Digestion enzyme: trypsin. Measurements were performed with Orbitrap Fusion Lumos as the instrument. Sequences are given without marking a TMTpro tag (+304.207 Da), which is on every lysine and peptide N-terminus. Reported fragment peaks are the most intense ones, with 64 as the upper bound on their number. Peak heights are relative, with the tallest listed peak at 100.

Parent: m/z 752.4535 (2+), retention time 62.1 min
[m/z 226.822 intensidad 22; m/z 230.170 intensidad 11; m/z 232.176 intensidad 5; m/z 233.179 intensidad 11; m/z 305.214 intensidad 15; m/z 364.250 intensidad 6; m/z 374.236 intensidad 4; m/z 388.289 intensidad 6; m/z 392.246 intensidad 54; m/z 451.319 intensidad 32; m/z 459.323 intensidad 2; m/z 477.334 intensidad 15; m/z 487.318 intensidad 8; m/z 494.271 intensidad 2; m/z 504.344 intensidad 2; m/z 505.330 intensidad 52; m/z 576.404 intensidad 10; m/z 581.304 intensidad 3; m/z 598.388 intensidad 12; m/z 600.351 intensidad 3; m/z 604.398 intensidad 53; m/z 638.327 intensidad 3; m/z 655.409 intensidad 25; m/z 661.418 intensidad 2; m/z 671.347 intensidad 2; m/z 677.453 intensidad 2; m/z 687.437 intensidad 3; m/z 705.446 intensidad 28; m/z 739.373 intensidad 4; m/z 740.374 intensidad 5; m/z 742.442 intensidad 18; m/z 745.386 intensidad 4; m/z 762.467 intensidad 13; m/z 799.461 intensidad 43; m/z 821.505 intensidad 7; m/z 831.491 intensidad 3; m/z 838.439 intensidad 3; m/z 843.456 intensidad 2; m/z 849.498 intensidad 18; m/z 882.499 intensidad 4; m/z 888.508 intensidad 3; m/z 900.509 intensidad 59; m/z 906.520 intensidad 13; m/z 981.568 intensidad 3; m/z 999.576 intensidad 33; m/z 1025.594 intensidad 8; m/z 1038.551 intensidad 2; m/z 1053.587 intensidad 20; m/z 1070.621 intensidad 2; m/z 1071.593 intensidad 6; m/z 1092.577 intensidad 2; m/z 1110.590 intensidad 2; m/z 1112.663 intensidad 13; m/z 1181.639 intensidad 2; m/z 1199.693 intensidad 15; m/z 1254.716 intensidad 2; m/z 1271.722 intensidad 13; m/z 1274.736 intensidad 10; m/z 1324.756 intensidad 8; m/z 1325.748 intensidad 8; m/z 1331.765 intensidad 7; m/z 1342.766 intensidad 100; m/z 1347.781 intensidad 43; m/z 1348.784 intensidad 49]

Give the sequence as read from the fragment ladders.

For the precursor at m/z 752.4535 in charge state 2+, the neutral mass is 1502.892 Da.

y series read C-terminus first; origin at water plus a proton (19.018):
y1 451.319: +432.301 = K(+304.21)
y2 598.388: +147.069 = F
y3 655.409: +57.021 = G
y4 742.442: +87.033 = S
y5 799.461: +57.019 = G
y6 900.509: +101.048 = T
y7 999.576: +99.067 = V
y8 1112.663: +113.087 = L/I
Whole peptide (MH+) minus the last y ion: 391.24 = S with the terminal +304.21

b series | from N-terminus | start H+ (1.007):
b1 392.246: +391.239 = S with the terminal +304.21
b2 505.330: +113.084 = L/I
b3 604.398: +99.068 = V
b4 705.446: +101.048 = T
b5 762.467: +57.021 = G
b6 849.498: +87.031 = S
b7 906.520: +57.022 = G
b8 1053.587: +147.067 = F
Last b -> MH+ - H2O (whole peptide): 432.30 = K(+304.21)

The matching peptide is SIVTGSGFK; 1502.895 Da is its calculated mass. The mass differences alone cannot distinguish L from I.

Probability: 0.99
Peak identities:
mz,ion
900.509,y6
392.246,b1
604.398,b3
505.330,b2
799.461,y5
999.576,y7
451.319,y1
705.446,b4
655.409,y3
1053.587,b8
849.498,b6
742.442,y4
477.334,a2
305.214,tag ion
906.520,b7
762.467,b5
1112.663,y8
598.388,y2
576.404,a3
487.318,b2-H2O
1025.594,a8
821.505,a6
364.250,a1
882.499,y6-H2O
981.568,y7-H2O
888.508,b7-H2O
687.437,b4-H2O
831.491,b6-H2O
677.453,a4